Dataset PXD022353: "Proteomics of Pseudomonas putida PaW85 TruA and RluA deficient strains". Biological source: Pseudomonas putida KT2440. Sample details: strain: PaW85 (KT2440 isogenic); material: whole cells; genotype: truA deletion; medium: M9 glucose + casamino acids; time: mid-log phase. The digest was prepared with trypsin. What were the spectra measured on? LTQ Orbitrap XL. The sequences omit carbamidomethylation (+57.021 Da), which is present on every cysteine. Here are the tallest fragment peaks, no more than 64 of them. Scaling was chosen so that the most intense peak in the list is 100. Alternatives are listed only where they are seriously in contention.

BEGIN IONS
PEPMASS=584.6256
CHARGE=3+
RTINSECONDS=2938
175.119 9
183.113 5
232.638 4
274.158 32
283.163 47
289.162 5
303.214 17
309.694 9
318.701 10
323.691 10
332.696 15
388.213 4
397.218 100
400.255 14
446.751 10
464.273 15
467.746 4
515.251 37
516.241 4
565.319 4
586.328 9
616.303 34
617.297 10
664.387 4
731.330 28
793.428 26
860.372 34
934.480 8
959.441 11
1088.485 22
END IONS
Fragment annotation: 175.119 (y1), 232.638 (b4++), 274.158 (b5-H2O++), 283.163 (b5++), 289.162 (y2), 323.691 (b6-H2O++), 332.696 (b6++), 388.213 (b7-H2O++), 397.218 (b7++), 446.751 (b8++), 464.273 (b4), 515.251 (y4), 565.319 (b5), 616.303 (y5), 664.387 (b6), 731.330 (y6), 793.428 (b7), 860.372 (y7), 959.441 (y8), 1088.485 (y9)
Sequence: RIGHTVEVQ[+0.9840]DTPENR
Confidence: near certain, 99%
Modified residues: deamidation on Q9
Formula: C72H118N24O27
Monoisotopic mass: 1750.8598 Da
Precursor mass error: -2.8 ppm
Intensity explained: 83%
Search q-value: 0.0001
Source protein: Large ribosomal subunit protein uL30 (rpmD, Q88QL7)
Protein positions: 30-44
Taxon: Pseudomonas putida
Neutral mass: 1750.855 Da